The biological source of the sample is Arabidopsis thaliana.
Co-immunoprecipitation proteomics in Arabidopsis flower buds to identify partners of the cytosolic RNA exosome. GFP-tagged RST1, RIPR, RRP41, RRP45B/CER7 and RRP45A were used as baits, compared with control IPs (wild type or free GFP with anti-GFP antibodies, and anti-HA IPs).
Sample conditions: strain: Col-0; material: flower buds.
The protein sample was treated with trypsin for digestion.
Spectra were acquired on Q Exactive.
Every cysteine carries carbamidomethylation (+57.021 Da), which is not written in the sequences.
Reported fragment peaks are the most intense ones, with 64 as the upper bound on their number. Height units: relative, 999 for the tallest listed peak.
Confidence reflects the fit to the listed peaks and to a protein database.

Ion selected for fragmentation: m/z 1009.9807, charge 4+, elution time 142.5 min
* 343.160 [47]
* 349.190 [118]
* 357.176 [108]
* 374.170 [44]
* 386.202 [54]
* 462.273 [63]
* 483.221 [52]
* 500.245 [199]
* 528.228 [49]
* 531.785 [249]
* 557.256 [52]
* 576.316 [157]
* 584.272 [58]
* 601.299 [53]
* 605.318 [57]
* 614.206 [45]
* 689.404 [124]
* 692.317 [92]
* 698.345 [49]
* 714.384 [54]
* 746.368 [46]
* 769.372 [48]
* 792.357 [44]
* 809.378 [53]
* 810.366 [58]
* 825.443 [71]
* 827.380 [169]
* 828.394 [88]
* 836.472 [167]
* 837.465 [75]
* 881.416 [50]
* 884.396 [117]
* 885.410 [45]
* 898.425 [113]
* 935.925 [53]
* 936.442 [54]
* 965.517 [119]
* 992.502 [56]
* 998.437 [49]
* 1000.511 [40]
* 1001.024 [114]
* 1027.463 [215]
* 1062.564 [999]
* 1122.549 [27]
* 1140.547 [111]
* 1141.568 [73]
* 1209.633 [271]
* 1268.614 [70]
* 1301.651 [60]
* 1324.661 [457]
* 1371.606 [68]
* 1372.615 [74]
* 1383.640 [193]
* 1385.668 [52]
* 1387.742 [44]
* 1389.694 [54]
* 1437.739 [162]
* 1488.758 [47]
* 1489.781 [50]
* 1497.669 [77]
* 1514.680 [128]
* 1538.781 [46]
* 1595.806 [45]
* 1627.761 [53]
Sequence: SLGQNPTEAELQDMINEVDADGNGTIDFPEFLNLMAK, almost certain, 99%
Precursor mass error: +5.4 ppm
Intensity explained: 74%
Residues whose order the peaks leave open: S1-Q4, P6-T7, N16-N23, M35-K37
What each peak is: NEV internal = 343.16; y3 = 349.19; LQD internal = 357.18; FPE internal = 374.17; b4 = 386.20; y4 = 462.27; b5-NH3 = 483.22; b5 = 500.25; PTEAE internal = 528.23; y9++ = 531.79; y5 = 576.32; PEFLN internal = 601.30; y10++ = 605.32; y6 = 689.40; b7 = 698.35; PEFLNL internal = 714.38; b8-H2O = 809.38; b8-NH3 = 810.37; b8 = 827.38; y7 = 836.47; b9 = 898.43; y8 = 965.52; b10 = 1027.46; y9 = 1062.56; b11-H2O = 1122.55; b11 = 1140.55; y10 = 1209.63; b12 = 1268.61; y11 = 1324.66; b13 = 1383.64; y12 = 1437.74; b14-NH3 = 1497.67; b14 = 1514.68; y13 = 1538.78; y14 = 1595.81; b15 = 1627.76